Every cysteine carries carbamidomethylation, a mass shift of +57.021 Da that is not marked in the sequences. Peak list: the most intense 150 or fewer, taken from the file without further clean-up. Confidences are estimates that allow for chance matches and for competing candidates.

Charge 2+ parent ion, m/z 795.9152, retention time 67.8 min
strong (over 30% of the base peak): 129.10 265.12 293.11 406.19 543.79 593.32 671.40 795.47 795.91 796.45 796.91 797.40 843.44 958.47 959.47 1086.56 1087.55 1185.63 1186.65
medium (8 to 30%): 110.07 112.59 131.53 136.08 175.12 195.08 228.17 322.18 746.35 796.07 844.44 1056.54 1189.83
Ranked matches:
#1 EYIVKDGDVIHFR [0.99]
PTMs: none | Error: -2.7 ppm | Bonds covered: 8 of 12 | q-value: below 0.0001 | Observed mass: 1589.816 Da | Stretches of unproven order: E1-Y2, G7-D8, V9-H11
Explained peaks:
- imm H, 110.07
- imm Y, 136.08
- y1, 175.12
- int VK, 228.17
- a2, 265.12
- b2, 293.11
- y2, 322.18
- b3, 406.19
- y9^2, 543.79
- y10^2, 593.32
- y5, 671.40
- prec^2, 795.91
- y7, 843.44
- y7 isotope, 844.44
- y8, 958.47
- y8 isotope, 959.47
- y9, 1086.56
- y9 isotope, 1087.55
- y10, 1185.63

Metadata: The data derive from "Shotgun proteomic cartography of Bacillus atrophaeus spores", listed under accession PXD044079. Source species: Bacillus atrophaeus ATCC 9372. Experimental condition: strain: ATCC 9372; material: spores; extract: SDS-PAGE single band, trypsin digest. The enzyme used for digestion was trypsin. The mass spectrometer was Q Exactive HF.